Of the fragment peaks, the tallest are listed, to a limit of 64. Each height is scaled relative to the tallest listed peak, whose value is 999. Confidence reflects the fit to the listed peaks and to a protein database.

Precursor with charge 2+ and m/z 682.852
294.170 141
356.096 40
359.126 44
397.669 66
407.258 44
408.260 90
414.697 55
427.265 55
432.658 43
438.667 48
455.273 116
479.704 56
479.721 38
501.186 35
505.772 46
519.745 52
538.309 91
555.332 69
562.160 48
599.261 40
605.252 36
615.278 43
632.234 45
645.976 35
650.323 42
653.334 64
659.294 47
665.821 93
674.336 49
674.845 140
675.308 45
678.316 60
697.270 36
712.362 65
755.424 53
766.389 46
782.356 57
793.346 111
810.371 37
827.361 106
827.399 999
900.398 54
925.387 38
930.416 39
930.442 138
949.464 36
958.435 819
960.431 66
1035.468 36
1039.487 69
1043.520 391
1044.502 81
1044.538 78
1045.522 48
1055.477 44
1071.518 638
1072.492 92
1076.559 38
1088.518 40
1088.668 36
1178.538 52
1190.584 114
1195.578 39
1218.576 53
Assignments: 407.258: y3; 538.309: y4; 653.334: y5; 782.356: y6; 519.745: y8²⁺; 455.273: b3; 712.362: b5; 827.399: b6; 958.435: b7; 479.721: b7²⁺; 1071.518: b8; 1218.576: b9; 810.371: b6-NH3; 930.442: a7; 1043.520: a8; 1190.584: a9; 674.336: prec-NH3²⁺
Matches: {"(+57.02)-RLQQEDMIFK": "35%"}

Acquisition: In terms of species, the sample is from Mus musculus. Digestion enzyme: trypsin.